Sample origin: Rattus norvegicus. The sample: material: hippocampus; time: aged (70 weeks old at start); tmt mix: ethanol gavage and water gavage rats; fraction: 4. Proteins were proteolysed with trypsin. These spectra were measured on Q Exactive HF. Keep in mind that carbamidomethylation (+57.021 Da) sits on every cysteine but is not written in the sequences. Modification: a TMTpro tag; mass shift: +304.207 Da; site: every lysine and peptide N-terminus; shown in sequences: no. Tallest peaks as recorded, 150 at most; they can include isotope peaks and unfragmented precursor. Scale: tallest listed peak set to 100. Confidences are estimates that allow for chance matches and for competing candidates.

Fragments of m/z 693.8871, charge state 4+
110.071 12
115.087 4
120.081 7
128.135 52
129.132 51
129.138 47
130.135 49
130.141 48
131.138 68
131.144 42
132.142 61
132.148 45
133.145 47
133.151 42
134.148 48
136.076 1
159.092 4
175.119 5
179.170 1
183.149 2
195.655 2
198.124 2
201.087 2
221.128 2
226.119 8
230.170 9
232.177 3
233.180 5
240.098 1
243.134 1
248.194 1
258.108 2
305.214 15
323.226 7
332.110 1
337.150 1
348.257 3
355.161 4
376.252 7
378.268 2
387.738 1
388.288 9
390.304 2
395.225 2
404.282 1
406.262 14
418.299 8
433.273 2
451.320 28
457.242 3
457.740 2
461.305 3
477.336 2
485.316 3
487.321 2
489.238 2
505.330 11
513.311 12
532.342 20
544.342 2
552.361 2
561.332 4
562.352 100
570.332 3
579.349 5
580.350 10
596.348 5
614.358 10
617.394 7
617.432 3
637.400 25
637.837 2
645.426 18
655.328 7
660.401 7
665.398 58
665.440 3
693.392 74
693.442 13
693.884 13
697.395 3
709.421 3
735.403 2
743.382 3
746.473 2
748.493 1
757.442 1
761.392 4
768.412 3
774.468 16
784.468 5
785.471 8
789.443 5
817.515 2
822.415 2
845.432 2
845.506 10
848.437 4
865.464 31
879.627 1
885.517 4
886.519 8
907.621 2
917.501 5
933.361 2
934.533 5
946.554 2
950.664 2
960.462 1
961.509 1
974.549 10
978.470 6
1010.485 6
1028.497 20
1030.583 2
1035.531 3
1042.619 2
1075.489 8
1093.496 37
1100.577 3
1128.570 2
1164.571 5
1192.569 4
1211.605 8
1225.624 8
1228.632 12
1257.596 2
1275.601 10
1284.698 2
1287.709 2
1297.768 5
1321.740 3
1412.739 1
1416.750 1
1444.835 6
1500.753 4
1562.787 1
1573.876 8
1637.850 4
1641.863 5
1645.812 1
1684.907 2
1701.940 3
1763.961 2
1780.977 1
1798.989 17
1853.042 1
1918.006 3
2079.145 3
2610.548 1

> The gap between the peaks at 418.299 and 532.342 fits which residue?
It works out to 114.043, which fits asparagine (N) (residue mass 114.043).

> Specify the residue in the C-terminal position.
It is arginine (R).

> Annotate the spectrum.
| m/z | ion |
|---|---|
| 175.119 | y1 |
| 655.328 | y6 |
| 768.412 | y7 |
| 865.464 | y8 |
| 1297.768 | y9 |
| 1444.835 | y10 |
| 1573.876 | y11 |
| 1701.940 | y12 |
| 1798.989 | y13 |
| 418.299 | b1 |
| 532.342 | b2 |
| 645.426 | b3 |
| 774.468 | b4 |
| 845.506 | b5 |
| 974.549 | b6 |
| 848.437 | y8-17 |
| 1684.907 | y12-17 |
| 1780.977 | y13-18 |
| 757.442 | b4-17 |
| 390.304 | a1 |
| 617.432 | a3 |
| 746.473 | a4 |
| 817.515 | a5 |
| 946.554 | a6 |
| 693.884 | precursor^4 |
| 337.150 | internal EPQ-18 |
| 355.161 | internal EPQ |
| 709.421 | internal EFK |
| 934.533 | internal PQEFK |
| 110.071 | imm(H) |
| 120.081 | imm(F) |
| 305.214 | cleaved tag |
| 128.135 | reporter |
| 129.132 | reporter |
| 129.138 | reporter |
| 130.135 | reporter |
| 130.141 | reporter |
| 131.138 | reporter |
| 131.144 | reporter |
| 132.142 | reporter |
| 132.148 | reporter |
| 133.145 | reporter |
| 133.151 | reporter |
| 134.148 | reporter |

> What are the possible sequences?
  INLEAEPQEFKPIGTAHNR, probability 0.99
Likely also present: AHTM(+15.99)TDDVTFWK, 3+, precursor 692.70. Ions: y1 451.320, b2 513.311, b3 614.358, y2 637.400, b4 761.392, y3 784.468, y4 885.517